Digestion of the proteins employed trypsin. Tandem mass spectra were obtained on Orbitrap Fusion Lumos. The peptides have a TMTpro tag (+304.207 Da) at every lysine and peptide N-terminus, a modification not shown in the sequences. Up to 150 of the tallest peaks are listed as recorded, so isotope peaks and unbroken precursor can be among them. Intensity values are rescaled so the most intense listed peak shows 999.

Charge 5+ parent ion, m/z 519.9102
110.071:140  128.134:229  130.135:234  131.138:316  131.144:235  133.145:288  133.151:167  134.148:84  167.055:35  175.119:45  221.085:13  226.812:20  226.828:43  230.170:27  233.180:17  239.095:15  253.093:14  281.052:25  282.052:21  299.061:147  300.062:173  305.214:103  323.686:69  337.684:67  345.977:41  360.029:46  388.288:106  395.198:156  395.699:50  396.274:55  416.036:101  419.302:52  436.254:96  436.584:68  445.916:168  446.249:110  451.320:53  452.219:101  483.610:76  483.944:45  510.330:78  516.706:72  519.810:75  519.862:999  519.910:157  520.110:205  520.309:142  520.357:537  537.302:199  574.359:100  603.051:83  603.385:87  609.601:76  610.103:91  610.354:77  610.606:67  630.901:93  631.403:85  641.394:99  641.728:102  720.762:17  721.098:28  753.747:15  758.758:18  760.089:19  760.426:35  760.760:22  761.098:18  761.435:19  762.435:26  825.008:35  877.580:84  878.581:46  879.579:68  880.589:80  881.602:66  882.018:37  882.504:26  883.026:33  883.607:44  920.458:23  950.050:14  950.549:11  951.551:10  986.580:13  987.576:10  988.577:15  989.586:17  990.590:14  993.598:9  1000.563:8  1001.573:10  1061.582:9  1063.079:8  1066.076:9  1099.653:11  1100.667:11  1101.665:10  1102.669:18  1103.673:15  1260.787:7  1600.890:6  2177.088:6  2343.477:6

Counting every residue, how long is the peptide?
It has 14 residues.

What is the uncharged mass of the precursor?
Neutral mass: 2594.515 Da; formula: (m/z − 1.00728) × 5.

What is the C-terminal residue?
R = arginine.

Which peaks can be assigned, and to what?
  110.071 imm H
  128.134 reporter ion
  130.135 reporter ion
  131.138 reporter ion
  131.144 reporter ion
  133.145 reporter ion
  133.151 reporter ion
  134.148 reporter ion
  175.119 y1+
  253.093 internal HD
  305.214 whole tag
  337.684 b3++
  395.198 b4++
  395.699 b4++ isotope
  396.274 y4++
  436.254 b1+
  445.916 b6+++
  446.249 b6+++ isotope
  452.219 b5++
  483.610 b7+++
  483.944 b7+++ isotope
  510.330 y6++
  519.910 precursor^5
  520.110 precursor^5 isotope
  520.309 precursor^5 2nd isotope
  537.302 b2+
  574.359 y7++
  603.051 y10+++
  603.385 y10+++ isotope
  630.901 y8++
  631.403 y8++ isotope
  641.394 y11+++
  641.728 y11+++ isotope
  720.762 y13+++
  721.098 y13+++ isotope
  1260.787 y8+

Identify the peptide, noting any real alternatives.
* MTHDNKLQVEAIKR (confidence 0.99)

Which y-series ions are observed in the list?
y1, y4, y6, y7, y8, y10, y11 and y13.

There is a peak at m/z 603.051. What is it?
The signal at m/z 603.051 is annotated y10+++: the last 10 residues (NKLQVEAIKR), charge 3+.

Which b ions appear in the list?
b1, b2, b3, b4, b5, b6 and b7.